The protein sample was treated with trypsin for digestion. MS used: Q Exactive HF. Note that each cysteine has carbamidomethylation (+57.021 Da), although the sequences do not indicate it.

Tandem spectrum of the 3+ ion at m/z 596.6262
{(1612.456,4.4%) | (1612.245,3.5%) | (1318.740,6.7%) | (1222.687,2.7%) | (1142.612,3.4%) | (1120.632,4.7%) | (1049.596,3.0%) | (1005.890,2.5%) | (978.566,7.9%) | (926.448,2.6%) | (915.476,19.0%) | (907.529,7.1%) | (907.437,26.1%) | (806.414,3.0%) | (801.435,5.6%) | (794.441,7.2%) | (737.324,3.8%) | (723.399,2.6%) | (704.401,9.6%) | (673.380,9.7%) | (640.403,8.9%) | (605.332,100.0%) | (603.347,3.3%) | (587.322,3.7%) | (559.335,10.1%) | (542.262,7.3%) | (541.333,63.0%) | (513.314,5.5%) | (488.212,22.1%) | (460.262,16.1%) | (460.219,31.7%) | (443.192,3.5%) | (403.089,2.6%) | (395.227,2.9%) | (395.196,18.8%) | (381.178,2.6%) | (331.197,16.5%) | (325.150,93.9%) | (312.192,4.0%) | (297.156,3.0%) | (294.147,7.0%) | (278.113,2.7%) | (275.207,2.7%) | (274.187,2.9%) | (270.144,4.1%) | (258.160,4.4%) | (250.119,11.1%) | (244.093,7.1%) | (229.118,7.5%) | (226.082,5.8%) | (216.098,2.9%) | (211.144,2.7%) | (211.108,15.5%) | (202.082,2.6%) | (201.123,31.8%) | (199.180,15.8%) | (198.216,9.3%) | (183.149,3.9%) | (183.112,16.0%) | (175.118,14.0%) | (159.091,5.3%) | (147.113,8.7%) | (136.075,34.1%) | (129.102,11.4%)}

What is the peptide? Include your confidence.
DLSNESNINQNVWVR, secure

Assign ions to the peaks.
159.091 -> immonium W | 175.118 -> y1 | 201.123 -> a2 | 211.108 -> b2-H2O | 229.118 -> b2 | 274.187 -> y2 | 460.262 -> y3 | 559.335 -> y4 | 673.380 -> y5 | 801.435 -> y6 | 915.476 -> y7 | 1142.612 -> y9

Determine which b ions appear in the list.
b2.